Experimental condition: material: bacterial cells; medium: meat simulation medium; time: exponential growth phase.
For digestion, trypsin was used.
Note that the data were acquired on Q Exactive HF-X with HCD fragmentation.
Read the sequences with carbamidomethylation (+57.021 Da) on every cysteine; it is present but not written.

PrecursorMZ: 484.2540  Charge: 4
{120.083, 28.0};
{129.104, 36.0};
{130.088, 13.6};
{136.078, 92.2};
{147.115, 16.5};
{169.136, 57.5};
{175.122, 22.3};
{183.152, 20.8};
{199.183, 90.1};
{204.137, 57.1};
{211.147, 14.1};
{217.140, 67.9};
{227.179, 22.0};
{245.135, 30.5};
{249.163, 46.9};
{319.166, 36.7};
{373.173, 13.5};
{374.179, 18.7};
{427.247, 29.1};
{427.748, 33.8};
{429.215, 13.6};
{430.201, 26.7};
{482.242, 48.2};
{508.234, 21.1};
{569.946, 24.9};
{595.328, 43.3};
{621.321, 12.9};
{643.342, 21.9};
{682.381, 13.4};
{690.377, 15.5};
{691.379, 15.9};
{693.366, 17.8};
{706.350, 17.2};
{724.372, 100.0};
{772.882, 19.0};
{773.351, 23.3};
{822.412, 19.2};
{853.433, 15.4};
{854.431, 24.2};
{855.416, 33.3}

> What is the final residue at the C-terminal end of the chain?
K, that is, lysine.

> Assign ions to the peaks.
120.083 [F immonium]; 129.104 [y1-H2O]; 130.088 [y1-NH3]; 136.078 [Y immonium]; 147.115 [y1]; 199.183 [a2]; 204.137 [y2]; 227.179 [b2]; 319.166 [y3]; 429.215 [y4-H2O]; 430.201 [y4-NH3]; 569.946 [y15³⁺]; 621.321 [b11²⁺]; 693.366 [y6]; 772.882 [y14²⁺]; 822.412 [y7]

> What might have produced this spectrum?
LIYGDKDGHIEFVQN(deam)GK (99%)

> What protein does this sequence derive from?
ParM/StbA family protein (MX635_02520, A0AAW8R697, Carnobacterium divergens), residues 126 to 142 (not unique: other genes encoding it, 1).